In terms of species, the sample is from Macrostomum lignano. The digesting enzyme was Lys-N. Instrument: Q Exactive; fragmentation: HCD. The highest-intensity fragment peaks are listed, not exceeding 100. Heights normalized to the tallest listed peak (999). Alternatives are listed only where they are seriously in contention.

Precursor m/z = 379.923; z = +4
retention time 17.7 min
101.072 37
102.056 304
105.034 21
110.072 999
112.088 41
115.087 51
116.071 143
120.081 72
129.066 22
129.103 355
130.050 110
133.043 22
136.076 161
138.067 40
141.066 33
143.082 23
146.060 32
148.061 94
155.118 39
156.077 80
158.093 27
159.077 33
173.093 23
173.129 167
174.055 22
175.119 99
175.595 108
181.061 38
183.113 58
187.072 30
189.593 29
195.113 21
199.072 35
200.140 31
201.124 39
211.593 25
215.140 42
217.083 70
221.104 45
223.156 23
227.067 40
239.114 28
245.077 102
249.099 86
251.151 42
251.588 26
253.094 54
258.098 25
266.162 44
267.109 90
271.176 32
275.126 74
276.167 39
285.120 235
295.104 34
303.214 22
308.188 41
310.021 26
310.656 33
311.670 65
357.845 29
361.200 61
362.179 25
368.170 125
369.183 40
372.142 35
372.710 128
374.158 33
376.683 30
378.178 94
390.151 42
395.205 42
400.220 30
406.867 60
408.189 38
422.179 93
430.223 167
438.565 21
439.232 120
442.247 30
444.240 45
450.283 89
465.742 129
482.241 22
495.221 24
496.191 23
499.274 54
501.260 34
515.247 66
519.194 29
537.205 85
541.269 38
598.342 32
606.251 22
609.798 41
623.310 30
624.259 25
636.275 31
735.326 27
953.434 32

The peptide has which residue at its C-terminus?
Glutamate (E)

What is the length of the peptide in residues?
12 residues long.

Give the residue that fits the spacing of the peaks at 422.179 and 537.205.
The match is aspartate (D): gap 115.026, residue mass 115.027.

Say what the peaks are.
102.056 (E immonium), 110.072 (H immonium), 130.050 (y1-H2O), 148.061 (y1), 189.593 (b3-NH3++), 211.593 (y3++), 267.109 (y2-H2O), 285.120 (y2), 310.656 (b5-NH3++), 368.170 (b6-NH3++), 374.158 (y6-H2O++), 376.683 (b6++), 378.178 (b3-NH3), 390.151 (DHH internal), 395.205 (b3), 422.179 (y3), 495.221 (HLED internal), 496.191 (y8-H2O++), 519.194 (y4-H2O), 537.205 (y4), 636.275 (y5), 735.326 (b6-NH3)

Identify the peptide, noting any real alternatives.
KEHLEDEVDHHE - 0.99

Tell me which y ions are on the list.
y1, y2, y3, y4 and y5.